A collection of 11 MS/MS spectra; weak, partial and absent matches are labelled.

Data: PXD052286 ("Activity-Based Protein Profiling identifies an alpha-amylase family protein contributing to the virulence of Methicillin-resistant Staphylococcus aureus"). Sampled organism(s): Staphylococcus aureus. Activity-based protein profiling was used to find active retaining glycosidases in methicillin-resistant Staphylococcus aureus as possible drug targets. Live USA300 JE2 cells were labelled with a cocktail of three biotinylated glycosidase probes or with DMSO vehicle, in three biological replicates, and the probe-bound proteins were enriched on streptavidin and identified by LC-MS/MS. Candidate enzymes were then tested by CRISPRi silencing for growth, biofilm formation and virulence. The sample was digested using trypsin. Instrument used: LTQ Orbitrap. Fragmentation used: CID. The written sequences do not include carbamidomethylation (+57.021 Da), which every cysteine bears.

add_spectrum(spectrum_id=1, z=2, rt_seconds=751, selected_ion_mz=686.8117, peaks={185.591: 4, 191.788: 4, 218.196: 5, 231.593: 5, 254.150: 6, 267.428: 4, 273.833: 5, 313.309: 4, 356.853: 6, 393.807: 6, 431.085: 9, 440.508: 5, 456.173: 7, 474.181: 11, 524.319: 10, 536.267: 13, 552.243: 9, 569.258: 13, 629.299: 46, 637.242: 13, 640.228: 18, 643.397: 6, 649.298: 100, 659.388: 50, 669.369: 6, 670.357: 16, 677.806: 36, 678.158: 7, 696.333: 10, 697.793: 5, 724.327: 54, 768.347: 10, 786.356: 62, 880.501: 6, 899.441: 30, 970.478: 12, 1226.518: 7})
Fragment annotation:
552.24 → y5
649.30 → y6
786.36 → y7
899.44 → y8
970.48 → y9
536.27 → y10²⁺
629.30 → y12²⁺
474.18 → b5
724.33 → b7
1226.52 → b12
768.35 → y7-H2O
456.17 → b5-H2O
569.26 → b6-H2O
696.33 → a7
677.81 → p-H2O²⁺
Assignment: DGETALHPSCSAK
Probability correct: 0.99
Runners-up: -
Precursor error: -0.0 ppm; From protein: Oxygen-dependent choline dehydrogenase (betA, P60336)

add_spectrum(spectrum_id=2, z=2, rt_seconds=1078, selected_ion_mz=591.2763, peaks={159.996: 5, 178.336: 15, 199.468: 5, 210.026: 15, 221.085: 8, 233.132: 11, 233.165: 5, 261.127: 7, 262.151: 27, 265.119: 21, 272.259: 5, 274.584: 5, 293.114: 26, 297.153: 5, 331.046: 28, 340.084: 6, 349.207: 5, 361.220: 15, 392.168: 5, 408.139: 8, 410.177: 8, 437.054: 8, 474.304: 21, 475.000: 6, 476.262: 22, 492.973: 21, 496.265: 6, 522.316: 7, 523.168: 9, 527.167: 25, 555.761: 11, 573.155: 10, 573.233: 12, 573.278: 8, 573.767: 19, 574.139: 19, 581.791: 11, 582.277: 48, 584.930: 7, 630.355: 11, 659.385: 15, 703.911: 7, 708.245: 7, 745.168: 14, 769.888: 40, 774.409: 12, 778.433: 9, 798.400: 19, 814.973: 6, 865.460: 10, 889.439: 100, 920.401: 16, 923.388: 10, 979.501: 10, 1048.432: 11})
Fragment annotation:
262.15 → y2
361.22 → y3
474.30 → y4
659.39 → y6
774.41 → y7
889.44 → y8
293.11 → b2
408.14 → b3
523.17 → b4
708.25 → b6
920.40 → b8
265.12 → a2
Assignment: YEDDGQLVSR
Probability correct: 0.99
Runners-up: -
Precursor error: +1.7 ppm; From protein: 5-oxoprolinase subunit A (pxpA, P67622)

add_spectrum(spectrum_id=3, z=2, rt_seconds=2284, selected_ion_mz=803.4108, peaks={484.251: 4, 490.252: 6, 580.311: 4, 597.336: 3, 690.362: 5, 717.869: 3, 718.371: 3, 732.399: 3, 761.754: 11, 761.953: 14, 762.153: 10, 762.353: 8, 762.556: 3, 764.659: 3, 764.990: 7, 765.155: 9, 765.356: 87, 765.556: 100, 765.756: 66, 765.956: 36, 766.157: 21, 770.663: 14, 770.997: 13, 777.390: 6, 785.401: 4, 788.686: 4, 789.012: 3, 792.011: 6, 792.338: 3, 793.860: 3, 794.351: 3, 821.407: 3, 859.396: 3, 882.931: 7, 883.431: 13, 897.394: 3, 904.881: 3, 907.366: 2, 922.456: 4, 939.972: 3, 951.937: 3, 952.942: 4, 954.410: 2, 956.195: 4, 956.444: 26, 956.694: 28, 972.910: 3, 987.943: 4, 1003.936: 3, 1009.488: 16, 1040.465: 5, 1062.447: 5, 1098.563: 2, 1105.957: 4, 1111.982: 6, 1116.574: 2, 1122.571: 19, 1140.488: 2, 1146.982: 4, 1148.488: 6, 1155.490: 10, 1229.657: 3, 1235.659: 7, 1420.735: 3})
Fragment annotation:
490.25 → y4
690.36 → y6
821.41 → y7
922.46 → y8
1009.49 → y9
1122.57 → y10
1235.66 → y11
1420.74 → y13
484.25 → b5
597.34 → b6
1116.57 → b11
1229.66 → b12
580.31 → b6-NH3
1098.56 → b11-H2O
Assignment: NAGQILSTMTVLDDK
Probability correct: 0.90
Runners-up: -
Precursor error: -0.6 ppm

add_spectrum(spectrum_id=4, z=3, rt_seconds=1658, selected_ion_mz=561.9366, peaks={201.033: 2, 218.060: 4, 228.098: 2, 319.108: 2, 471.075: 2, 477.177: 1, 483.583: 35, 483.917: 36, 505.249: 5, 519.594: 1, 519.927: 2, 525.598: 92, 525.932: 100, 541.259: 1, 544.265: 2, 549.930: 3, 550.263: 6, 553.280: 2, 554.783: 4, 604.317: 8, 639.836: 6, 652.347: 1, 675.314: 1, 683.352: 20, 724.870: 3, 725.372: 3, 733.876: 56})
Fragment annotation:
652.35 → y6
505.25 → y9²⁺
554.78 → y10²⁺
604.32 → y11²⁺
639.84 → y12²⁺
683.35 → y13²⁺
733.88 → y14²⁺
218.06 → b2
319.11 → b3
477.18 → b5
675.31 → b7
724.87 → y14-H2O²⁺
725.37 → y14-H2O²⁺ iso1
Assignment: GCTSAVVGYHPFGGFK
Probability correct: 0.90
Runners-up: -
Precursor error: +0.3 ppm; From protein: 1-pyrroline-5-carboxylate dehydrogenase (rocA, P63939)

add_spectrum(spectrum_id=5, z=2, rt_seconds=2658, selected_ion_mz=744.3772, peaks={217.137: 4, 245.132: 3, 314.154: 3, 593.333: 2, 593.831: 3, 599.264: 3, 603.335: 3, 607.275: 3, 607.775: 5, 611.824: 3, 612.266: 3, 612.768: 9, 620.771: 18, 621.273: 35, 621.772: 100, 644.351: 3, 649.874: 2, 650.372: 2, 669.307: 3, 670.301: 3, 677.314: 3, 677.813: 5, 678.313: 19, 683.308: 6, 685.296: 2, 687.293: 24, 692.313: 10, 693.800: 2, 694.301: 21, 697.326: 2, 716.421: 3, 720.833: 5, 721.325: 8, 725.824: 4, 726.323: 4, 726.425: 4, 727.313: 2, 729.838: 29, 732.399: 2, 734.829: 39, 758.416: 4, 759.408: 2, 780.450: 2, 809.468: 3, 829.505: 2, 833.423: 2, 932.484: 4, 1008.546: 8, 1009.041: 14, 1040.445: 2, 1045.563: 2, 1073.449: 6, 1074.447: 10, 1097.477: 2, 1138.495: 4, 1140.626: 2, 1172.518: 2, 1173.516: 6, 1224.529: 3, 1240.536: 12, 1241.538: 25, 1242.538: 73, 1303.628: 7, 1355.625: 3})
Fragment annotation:
603.34 → y5
716.42 → y6
829.51 → y7
1303.63 → y11
Assignment: ALDDDEIIELVDK
Probability correct: 0.90
Runners-up: -
Precursor error: -0.3 ppm; From protein: Peptide methionine sulfoxide reductase MsrB (msrB, P65451)

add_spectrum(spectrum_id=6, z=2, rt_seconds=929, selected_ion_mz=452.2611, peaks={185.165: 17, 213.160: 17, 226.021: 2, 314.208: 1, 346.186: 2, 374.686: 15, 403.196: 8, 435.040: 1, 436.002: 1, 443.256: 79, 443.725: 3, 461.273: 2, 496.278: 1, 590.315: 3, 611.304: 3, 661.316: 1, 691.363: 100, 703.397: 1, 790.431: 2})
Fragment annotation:
461.27 → y4
590.32 → y5
691.36 → y6
346.19 → y6²⁺
790.43 → y7
213.16 → b2
314.21 → b3
185.17 → a2
Assignment: LVTENISK
Probability correct: 0.99
Runners-up: -
Precursor error: +0.4 ppm

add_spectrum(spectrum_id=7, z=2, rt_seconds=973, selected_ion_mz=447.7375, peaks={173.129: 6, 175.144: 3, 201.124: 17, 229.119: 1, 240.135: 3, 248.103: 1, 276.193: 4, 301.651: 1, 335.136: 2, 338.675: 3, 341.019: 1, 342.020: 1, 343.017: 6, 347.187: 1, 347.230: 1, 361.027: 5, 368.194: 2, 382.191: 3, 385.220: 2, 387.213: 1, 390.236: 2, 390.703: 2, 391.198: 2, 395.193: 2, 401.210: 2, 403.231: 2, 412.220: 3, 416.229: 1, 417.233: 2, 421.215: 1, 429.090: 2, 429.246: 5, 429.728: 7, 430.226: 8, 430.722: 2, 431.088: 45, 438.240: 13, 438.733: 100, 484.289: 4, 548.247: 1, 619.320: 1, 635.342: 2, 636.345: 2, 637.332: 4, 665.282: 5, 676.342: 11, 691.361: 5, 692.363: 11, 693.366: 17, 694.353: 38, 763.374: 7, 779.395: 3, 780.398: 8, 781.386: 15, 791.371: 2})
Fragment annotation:
347.23 → y3
484.29 → y4
548.25 → b5
438.73 → p-H2O²⁺
Assignment: [-17.0265]-QEAVHLSK
Probability correct: 0.40
Runners-up: anything else 0.60

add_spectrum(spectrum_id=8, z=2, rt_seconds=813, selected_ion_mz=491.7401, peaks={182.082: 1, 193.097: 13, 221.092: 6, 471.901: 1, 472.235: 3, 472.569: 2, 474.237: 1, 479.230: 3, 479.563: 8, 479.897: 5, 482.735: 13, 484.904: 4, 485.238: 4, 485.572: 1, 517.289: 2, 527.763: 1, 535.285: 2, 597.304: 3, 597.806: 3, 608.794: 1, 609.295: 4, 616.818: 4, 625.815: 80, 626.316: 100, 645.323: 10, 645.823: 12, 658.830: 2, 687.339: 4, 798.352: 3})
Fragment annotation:
798.35 → y6
482.74 → p-H2O²⁺
Assignment: IATEEEYK
Probability correct: 0.60
Runners-up: anything else 0.40

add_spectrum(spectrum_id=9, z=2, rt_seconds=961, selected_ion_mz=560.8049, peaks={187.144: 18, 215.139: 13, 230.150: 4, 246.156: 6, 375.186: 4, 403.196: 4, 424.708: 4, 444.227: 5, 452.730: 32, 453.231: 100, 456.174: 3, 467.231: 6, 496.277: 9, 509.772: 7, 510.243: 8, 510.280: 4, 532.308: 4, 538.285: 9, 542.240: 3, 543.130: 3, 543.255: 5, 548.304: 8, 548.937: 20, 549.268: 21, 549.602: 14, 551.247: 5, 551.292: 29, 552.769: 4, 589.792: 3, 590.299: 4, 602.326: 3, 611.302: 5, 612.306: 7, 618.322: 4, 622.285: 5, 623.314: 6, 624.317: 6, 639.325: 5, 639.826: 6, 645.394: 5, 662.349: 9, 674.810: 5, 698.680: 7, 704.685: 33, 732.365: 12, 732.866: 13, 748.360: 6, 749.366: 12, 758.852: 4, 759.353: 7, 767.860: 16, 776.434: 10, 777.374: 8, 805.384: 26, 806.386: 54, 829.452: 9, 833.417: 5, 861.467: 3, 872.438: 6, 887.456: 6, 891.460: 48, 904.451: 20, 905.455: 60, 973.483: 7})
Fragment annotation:
532.31 → y5
645.39 → y6
776.43 → y7
891.46 → y8
510.28 → y9²⁺
230.15 → b2
Assignment: TKDMINIASK
Probability correct: 0.90
Runners-up: -
Precursor error: -0.5 ppm; From protein: Pyruvate carboxylase (pycA, A0A0H3JRU9)

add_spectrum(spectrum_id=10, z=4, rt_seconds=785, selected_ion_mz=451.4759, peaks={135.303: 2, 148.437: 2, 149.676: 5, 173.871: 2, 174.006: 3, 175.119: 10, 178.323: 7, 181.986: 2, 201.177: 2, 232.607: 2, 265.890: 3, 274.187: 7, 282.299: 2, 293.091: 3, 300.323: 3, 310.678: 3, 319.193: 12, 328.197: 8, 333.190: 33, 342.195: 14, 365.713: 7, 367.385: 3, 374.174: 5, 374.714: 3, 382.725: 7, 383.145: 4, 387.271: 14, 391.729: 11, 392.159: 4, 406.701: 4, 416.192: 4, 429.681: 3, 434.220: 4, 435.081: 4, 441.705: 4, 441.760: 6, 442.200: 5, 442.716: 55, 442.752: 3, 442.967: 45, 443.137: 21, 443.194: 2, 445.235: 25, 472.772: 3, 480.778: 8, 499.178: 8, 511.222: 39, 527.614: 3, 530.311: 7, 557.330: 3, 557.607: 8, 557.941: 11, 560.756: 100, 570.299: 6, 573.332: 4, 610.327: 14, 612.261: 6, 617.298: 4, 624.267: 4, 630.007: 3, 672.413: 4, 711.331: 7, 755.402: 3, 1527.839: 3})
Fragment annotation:
175.12 → y1
511.22 → y8²⁺
560.76 → y9²⁺
374.17 → y9³⁺
617.30 → y10²⁺
570.30 → b5
342.20 → b6²⁺
391.73 → b7²⁺
333.19 → b6-H2O²⁺
382.73 → b7-H2O²⁺
Assignment: SRPQTIVMDQNDDKR
Probability correct: 0.90
Runners-up: -
Precursor error: +0.2 ppm

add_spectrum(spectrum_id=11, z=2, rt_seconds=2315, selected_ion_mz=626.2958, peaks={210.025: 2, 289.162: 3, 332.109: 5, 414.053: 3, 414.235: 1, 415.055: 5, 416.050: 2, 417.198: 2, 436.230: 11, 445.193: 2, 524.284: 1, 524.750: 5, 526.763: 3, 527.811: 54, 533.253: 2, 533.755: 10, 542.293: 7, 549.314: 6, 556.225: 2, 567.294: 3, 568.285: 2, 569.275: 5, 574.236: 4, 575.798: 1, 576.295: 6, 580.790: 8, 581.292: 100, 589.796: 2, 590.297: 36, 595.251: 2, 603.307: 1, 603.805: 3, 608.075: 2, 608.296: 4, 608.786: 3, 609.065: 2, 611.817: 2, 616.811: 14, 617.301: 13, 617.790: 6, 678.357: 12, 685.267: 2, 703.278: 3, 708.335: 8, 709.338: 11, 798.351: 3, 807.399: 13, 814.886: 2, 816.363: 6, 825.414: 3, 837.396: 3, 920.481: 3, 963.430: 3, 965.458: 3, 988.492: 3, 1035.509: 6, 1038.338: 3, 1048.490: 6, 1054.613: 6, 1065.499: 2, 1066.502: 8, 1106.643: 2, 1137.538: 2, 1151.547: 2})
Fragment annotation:
289.16 → y2
436.23 → y3
549.31 → y4
678.36 → y5
807.40 → y6
920.48 → y7
1035.51 → y8
332.11 → b3
445.19 → b4
574.24 → b5
703.28 → b6
816.36 → b7
963.43 → b8
556.23 → b5-H2O
685.27 → b6-H2O
798.35 → b7-H2O
417.20 → a4
Assignment: TDDLEELFNR
Probability correct: 0.99
Runners-up: -
Precursor error: -0.7 ppm; From protein: Putative phosphoesterase SAV1015 (SAV1015, Q99V77)